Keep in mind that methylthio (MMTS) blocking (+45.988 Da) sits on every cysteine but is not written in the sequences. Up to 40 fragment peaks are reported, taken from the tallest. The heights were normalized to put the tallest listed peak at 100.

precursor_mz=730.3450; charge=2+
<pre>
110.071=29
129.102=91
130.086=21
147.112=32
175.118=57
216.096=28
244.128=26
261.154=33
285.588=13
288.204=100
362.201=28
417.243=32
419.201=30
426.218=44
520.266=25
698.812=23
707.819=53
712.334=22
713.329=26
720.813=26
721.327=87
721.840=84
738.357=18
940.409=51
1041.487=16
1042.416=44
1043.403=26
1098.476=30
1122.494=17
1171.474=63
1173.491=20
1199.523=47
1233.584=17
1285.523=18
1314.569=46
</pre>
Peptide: RFDGYVSDSATNK (confidence 99%)
Calculated mass: 1458.6739 Da
Intensity explained: 40%
Bond coverage: 6 of 12
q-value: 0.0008
Neutral mass: 1458.675 Da
Residues the ladder does not order: R1-D3, G4-V6, S7-D8, S9-A10
Interpreted peaks: 129.102 y1-H2O, 721.327 p-H2O^2, 940.409 b8, 1199.523 b11, 261.154 y2, 147.112 y1, 419.201 b3, 1098.476 b10, 362.201 y3, 244.128 y2-NH3, 520.266 y5, 130.086 y1-NH3, 738.357 b6, 1041.487 y10

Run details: Sample source (organism): Rattus norvegicus. Conditions of this sample: strain: BXH6 recombinant inbred; material: liver; genotype: wild type. Protease used: trypsin. MS instrument: Orbitrap Exploris 480 | fragmentation: HCD.